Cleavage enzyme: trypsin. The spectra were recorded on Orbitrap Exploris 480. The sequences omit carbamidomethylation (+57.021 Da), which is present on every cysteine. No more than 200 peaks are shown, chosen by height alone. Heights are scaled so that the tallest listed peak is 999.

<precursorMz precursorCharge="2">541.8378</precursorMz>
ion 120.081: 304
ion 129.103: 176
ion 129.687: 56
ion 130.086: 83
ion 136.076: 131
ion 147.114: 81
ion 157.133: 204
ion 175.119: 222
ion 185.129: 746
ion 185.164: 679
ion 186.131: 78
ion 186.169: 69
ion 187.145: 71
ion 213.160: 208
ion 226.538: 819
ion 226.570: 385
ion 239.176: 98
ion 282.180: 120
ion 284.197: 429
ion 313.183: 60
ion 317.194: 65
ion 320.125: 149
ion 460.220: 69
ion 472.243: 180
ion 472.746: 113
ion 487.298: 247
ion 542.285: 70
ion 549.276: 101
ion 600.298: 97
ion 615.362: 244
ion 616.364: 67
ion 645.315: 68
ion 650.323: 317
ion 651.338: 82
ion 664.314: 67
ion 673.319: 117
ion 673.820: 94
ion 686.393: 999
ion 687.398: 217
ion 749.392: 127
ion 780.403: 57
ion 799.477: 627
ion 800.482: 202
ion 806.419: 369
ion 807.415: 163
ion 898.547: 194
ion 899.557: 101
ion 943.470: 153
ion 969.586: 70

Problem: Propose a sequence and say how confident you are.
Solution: LAVIAQGIAAR
Match probability: 99%

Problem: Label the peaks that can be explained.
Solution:
a2	157.133
y1	175.119
b2	185.129
b2 isotope	186.131
b3	284.197
y3	317.194
y5	487.298
y6	615.362
y6 isotope	616.364
y7	686.393
y7 isotope	687.398
y8	799.477
y8 isotope	800.482
y9	898.547
y9 isotope	899.557
y10	969.586
Apparently also in the isolation window: VLFDGM[Oxidation]HGVTGPYGR, charge 3, m/z 541.26; its peaks: b2 213.160, y5 549.276, y6 650.323, y7 749.392, y8 806.419, y9 943.470